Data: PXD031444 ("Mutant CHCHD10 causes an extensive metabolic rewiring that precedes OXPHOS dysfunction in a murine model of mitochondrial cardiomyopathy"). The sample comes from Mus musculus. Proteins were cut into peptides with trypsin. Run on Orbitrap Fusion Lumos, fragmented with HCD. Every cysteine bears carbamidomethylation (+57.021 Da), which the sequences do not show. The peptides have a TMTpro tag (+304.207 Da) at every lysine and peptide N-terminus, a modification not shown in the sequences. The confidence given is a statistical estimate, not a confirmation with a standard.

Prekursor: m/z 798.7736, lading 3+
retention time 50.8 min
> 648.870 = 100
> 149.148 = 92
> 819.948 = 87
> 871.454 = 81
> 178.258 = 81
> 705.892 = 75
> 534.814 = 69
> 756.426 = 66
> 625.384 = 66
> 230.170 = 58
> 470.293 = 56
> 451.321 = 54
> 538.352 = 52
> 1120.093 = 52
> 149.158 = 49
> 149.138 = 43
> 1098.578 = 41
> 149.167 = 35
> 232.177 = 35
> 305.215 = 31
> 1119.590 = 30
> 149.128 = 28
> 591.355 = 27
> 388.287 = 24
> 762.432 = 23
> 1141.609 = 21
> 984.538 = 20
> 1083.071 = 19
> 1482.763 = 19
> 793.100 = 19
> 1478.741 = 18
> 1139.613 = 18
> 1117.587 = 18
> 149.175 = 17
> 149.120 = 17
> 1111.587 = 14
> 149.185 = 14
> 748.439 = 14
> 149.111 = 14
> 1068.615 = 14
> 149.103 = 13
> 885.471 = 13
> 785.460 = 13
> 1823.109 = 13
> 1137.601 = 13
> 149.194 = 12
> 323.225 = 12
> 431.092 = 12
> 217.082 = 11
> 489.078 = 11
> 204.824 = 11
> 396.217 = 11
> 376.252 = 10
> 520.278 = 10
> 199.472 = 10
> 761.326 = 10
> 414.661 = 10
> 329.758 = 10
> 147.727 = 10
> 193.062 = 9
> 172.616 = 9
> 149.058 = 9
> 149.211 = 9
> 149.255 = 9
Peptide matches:
#1 SKDEIDNLDMSSK	99%
Calculated mass: 2393.2930 Da; Precursor error: +2.5 ppm; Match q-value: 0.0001; Source protein: ATP-dependent translocase ABCB1 (Abcb1a, P21447); Organism: Mus musculus; Observed mass: 2393.299 Da; Order not shown by the fragments: S1-D3
Fragment ions:
whole tag: 305.215
y1: 451.321
b3(2+): 470.293
b4(2+): 534.814
y2: 538.352
b5(2+): 591.355
y3: 625.384
b6(2+): 648.870
b7(2+): 705.892
y4: 756.426
b8(2+): 762.432
precursor-17(3+): 793.100
b9(2+): 819.948
y5: 871.454
b10(2+): 885.471
y6: 984.538
b4: 1068.615
y7: 1098.578